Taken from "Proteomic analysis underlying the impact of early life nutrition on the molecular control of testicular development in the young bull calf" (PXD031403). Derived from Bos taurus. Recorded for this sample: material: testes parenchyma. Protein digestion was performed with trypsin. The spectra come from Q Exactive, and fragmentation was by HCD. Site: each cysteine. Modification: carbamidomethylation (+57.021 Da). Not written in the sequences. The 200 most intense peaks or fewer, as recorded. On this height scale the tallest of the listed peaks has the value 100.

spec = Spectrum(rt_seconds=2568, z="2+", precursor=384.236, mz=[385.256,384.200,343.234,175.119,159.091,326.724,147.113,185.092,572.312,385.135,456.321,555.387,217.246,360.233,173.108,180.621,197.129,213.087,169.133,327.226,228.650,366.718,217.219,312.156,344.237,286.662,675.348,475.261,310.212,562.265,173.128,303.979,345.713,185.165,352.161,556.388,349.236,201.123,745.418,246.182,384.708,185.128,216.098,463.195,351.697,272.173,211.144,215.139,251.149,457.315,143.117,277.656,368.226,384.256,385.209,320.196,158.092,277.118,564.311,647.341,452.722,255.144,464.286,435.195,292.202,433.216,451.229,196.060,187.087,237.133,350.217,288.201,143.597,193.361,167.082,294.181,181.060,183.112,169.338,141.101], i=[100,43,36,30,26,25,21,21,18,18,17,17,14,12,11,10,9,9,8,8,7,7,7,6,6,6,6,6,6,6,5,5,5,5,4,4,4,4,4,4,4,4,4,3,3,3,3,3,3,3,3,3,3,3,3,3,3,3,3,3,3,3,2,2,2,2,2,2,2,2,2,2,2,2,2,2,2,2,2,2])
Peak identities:
ion	m/z
y1+ +K	147.113
y2+ +V	246.182
y3+ +P	343.234
y4+ +L	456.321
y5+ +V	555.387
y6++ +P	326.724
b2+ +DP	213.087
b3+ +V	312.156
a2+	185.092
int. PVL	310.212
y6++ isotope	327.226
y3+ isotope	344.237
y5+ isotope	556.388
Top hit: DPVLPVK
How sure: 0.99
Mods: none
Chemical formula: C36H62N8O10
Monoisotopic mass: 766.4589 Da
Explained intensity: 27%
Backbone bonds with an ion: 6 of 6
Protein match: PDS5 cohesin associated factor A (PDS5A, A0A3Q1MP68)
Organism: Bos taurus
Neutral mass: 766.457 Da